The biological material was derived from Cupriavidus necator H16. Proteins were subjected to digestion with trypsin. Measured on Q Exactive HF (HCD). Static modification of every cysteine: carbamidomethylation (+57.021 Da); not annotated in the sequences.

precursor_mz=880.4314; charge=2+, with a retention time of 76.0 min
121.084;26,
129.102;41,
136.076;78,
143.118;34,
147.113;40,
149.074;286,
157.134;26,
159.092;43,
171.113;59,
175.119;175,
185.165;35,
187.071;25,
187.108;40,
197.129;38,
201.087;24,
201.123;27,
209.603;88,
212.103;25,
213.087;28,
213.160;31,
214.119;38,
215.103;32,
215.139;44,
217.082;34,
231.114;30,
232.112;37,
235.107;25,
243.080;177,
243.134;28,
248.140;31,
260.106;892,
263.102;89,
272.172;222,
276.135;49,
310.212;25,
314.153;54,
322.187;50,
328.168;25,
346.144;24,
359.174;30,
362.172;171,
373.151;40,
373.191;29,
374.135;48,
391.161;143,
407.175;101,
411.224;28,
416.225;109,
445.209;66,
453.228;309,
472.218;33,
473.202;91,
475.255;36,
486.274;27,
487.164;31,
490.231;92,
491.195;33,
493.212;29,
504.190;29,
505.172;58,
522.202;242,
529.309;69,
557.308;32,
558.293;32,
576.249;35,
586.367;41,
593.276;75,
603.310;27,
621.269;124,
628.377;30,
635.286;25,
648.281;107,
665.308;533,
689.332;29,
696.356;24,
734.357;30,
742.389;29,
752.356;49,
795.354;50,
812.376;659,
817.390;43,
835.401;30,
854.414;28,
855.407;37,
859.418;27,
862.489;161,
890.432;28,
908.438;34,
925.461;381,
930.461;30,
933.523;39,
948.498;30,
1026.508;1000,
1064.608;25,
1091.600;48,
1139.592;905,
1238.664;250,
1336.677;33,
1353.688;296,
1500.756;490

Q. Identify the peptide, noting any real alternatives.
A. MQFDVITLFPDMFR (99%)

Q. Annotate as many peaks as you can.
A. 175.119 (y1); 185.165 (internal-VI-CO); 187.108 (internal-DV-CO); 197.129 (internal-IT-H2O); 213.087 (internal-PD); 213.160 (internal-VI); 215.103 (internal-DV); 215.139 (internal-IT); 232.112 (a2); 235.107 (internal-FD-CO); 243.080 (b2-NH3); 248.140 (internal-QF-CO); 260.106 (b2); 263.102 (internal-FD); 276.135 (internal-QF); 322.187 (y2); 362.172 (internal-FDV); 391.161 (internal-QFD); 407.175 (b3); 453.228 (y3); 475.255 (internal-FDVI); 490.231 (internal-QFDV); 491.195 (internal-FPDM); 504.190 (b4-H2O); 505.172 (b4-NH3); 522.202 (b4); 593.276 (a5); 621.269 (b5); 648.281 (y5-NH3); 665.308 (y5); 734.357 (b6); 795.354 (y6-NH3); 812.376 (y6); 817.390 (b7-H2O); 835.401 (b7); 908.438 (y7-NH3); 925.461 (y7); 1026.508 (y8); 1139.592 (y9); 1238.664 (y10); 1353.688 (y11); 1500.756 (y12)

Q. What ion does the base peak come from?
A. The annotation at m/z 1026.508 is y8, which stands for the last 8 residues (TLFPDMFR), charge 1+.

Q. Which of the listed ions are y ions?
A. y1, y2, y3, y5, y6, y7, y8, y9, y10, y11 and y12.